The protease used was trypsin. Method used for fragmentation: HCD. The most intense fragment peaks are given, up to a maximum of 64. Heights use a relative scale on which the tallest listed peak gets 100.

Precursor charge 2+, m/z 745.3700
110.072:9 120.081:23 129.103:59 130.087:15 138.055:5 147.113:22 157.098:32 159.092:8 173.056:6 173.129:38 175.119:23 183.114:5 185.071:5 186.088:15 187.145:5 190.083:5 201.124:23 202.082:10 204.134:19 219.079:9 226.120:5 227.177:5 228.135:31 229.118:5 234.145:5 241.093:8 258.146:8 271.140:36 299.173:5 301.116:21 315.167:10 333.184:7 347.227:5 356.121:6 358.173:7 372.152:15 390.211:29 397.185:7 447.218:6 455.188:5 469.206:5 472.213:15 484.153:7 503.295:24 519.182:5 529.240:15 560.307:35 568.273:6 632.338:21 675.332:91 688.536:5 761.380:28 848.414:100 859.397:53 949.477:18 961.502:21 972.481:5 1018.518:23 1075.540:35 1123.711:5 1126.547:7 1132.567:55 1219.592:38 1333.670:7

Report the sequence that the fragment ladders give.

With m/z 745.3700 and charge 2+, the precursor has a neutral mass of 1488.725 Da.

y ions, from the C-terminus, starting at water plus a proton (19.018):
y1 175.119: +156.101 = R
y 390.211: +215.092 = a gap that may be N + T, or Q + S (this step gives no order)
y 503.295: +113.084 = L/I
y 632.338: +129.043 = E
y 761.380: +129.042 = E
y 848.414: +87.034 = S
y 961.502: +113.088 = L/I
y 1018.518: +57.016 = G
y 1075.540: +57.022 = G
y 1132.567: +57.027 = G
y 1219.592: +87.025 = S
Gap from the last y ion to MH+: 270.14 = a gap that may be N + R (this step gives no order)

From the N-terminus, the b series, with one proton (1.007) as its origin:
b 157.098: +156.091 = a gap that may be R, or G + V (this step gives no order)
b 271.140: +114.042 = N
b 358.173: +87.033 = S
b 472.213: +114.040 = a gap consistent with N, or G + G
b 529.240: +57.027 = G

Putting the steps together: [156.091]NSGGGLSEEL[215.092]R. This is not a full sequence. Any L could be I.

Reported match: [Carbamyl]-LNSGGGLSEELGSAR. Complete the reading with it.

156.091 = [Carbamyl]-L (calculated 156.090)
215.092 = GSA (calculated 215.091)
Total: 1488.717 Da calculated, 1488.725 Da from the precursor.

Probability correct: 0.99
Peak assignments: 848.414 y8; 129.103 a1; 1132.567 y12; 173.129 int LS-CO; 1219.592 y13; 271.140 b2; 1075.540 y11; 157.098 b1; 228.135 int GGL; 390.211 y4; 761.380 y7; 503.295 y5; 1018.518 y10; 201.124 int LS; 175.119 y1; 632.338 y6; 961.502 y9; 472.213 b5; 529.240 b6; 315.167 int GGLS; 202.082 int NS; 258.146 int GLS; 397.185 b4-H2O; 358.173 b3; 183.114 int LS-H2O; 455.188 b5-NH3